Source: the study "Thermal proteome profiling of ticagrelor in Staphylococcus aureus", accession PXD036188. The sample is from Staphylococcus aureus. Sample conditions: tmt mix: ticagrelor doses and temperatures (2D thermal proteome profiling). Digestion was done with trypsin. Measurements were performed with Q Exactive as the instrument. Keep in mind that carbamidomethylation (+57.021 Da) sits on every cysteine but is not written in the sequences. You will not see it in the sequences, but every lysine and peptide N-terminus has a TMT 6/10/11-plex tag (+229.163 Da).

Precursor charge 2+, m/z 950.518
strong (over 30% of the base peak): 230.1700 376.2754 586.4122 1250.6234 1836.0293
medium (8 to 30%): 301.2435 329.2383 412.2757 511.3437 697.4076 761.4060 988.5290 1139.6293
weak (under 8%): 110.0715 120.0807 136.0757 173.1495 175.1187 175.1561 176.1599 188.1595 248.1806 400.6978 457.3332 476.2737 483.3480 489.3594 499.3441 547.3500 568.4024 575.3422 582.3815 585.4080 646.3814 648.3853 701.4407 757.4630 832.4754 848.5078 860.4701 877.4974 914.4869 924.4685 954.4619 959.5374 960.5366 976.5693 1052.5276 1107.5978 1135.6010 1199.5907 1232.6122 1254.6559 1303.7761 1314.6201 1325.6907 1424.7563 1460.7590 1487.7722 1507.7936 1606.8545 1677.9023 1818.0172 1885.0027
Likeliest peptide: VM(ox)VADYQFDPLK
Chance of being right: 99%
Chemical formula: C82[13C]8H140N16[15N]2O24S | Intensity explained: 81% | Bond coverage: 11 of 11 | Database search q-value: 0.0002 | Source protein: Large ribosomal subunit protein bL25 (rplY, Q99WA2) | Position in protein: 72-83 | Species: Staphylococcus aureus | Precursor neutral mass: 1899.021 Da
Labelled peaks: 586.41 is y3 | 230.17 is whole tag | 1250.62 is b9-CH4SO | 376.28 is y1 | 697.41 is b5-CH4SO | 301.24 is a1 | 329.24 is b1 | 988.53 is b7-CH4SO | 412.28 is b2-CH4SO | 511.34 is b3-CH4SO | 1139.63 is y7 | 761.41 is b5 | 1314.62 is b9 | 582.38 is b4-CH4SO | 860.47 is b6-CH4SO | 701.44 is y4 | 476.27 is b2 | 1507.79 is y11-CH4SO | 1254.66 is y8 | 848.51 is y5 | 1325.69 is y9 | 489.36 is y2 | 1135.60 is b8-CH4SO | 575.34 is b3 | 1052.53 is b7 | 136.08 is Y immonium | 924.47 is b6 | 646.38 is b4 | 568.40 is y3-H2O | 547.35 is a3 | 976.57 is y6 | 1424.76 is y10 | 1199.59 is b8 | 120.08 is F immonium | 1460.76 is b11-CH4SO | 959.54 is y6-NH3